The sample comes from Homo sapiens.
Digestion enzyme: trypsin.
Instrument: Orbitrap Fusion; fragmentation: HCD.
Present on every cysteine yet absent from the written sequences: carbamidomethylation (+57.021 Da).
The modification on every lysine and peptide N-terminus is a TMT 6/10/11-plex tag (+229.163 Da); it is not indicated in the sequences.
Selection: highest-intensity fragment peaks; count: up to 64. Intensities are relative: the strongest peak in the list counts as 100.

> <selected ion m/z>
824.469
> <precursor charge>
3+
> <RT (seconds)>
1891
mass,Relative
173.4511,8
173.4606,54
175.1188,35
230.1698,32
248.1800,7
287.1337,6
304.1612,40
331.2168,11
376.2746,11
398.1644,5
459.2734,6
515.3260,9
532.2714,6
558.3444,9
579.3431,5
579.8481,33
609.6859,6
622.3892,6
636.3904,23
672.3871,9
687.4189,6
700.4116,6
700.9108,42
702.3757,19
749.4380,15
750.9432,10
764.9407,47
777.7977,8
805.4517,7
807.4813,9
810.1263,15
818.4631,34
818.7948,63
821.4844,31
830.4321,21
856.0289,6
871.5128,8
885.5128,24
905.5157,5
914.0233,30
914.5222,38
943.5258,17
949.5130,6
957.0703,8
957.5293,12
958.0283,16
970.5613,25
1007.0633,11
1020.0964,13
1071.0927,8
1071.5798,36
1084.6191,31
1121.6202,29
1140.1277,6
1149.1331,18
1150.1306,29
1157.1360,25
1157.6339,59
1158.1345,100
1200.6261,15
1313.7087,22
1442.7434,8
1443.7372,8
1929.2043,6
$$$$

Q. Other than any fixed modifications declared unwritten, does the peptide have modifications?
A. No, none.

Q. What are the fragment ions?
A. 175.1188 is y1, 230.1698 is tag ion, 287.1337 is y2-NH3, 304.1612 is y2, 331.2168 is b1, 459.2734 is b2, 515.3260 is b5++, 532.2714 is y4, 558.3444 is b3, 579.8481 is b6++, 636.3904 is b7++, 672.3871 is b4, 700.9108 is b8++, 702.3757 is y6, 764.9407 is b9++, 818.4631 is prec-H2O+++, 818.7948 is prec-NH3+++, 821.4844 is b10++, 830.4321 is y7, 885.5128 is b11++, 905.5157 is b12-NH3++, 914.0233 is b12++, 914.5222 is b12++ isotope, 943.5258 is y8, 957.5293 is y14++, 958.0283 is y14++ isotope, 970.5613 is b13++, 1007.0633 is y15++, 1020.0964 is b14++, 1071.0927 is y16++, 1071.5798 is y9, 1084.6191 is b15++, 1140.1277 is b16-H2O++, 1149.1331 is b16++, 1200.6261 is y10, 1313.7087 is y11, 1442.7434 is y12, 1443.7372 is y12 isotope

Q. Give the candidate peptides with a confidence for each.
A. TQVNKELEQLQGLVEER - secure